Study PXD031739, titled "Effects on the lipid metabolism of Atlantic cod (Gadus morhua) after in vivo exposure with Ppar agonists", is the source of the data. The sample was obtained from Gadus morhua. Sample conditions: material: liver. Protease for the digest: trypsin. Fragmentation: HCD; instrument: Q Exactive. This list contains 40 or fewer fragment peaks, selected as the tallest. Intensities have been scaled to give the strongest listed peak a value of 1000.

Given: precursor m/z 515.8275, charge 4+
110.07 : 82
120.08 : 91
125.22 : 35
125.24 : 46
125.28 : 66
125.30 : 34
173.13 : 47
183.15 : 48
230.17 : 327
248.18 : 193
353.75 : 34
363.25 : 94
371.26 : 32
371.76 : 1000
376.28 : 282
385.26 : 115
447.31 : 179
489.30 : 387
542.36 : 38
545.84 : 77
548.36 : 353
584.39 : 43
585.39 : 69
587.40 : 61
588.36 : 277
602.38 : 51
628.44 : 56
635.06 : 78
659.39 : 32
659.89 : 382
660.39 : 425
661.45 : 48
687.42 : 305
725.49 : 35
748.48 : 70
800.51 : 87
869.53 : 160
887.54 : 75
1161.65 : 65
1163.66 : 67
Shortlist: {"[+229.1629]-K[+229.1629]FQDLLDPLRK[+229.1629]": "99%"}
Modified residues: a TMT 6/10/11-plex tag on the N-terminus, a TMT 6/10/11-plex tag on K1 and a TMT 6/10/11-plex tag on K11; Error: +2.3 ppm; Backbone bonds with an ion: 5 of 10
What each peak is: 371.76 y4 2+, 660.39 b7 2+ isotope, 489.30 b4 2+, 659.89 b7 2+, 230.17 cleaved tag, 376.28 y1, 363.25 y4-NH3 2+, 120.08 Imm-F, 545.84 b5 2+, 628.44 y3-NH3, 602.38 b6 2+, 542.36 y7 2+, 725.49 y4-NH3
Probable second peptide in the scan: [+229.1629]-VSTAVLSITAK[+229.1629] (3+), giving 447.31 y2, 548.36 y3, 588.36 b4, 661.45 y4, 687.42 b5, 748.48 y5, 800.51 b6, 887.54 b7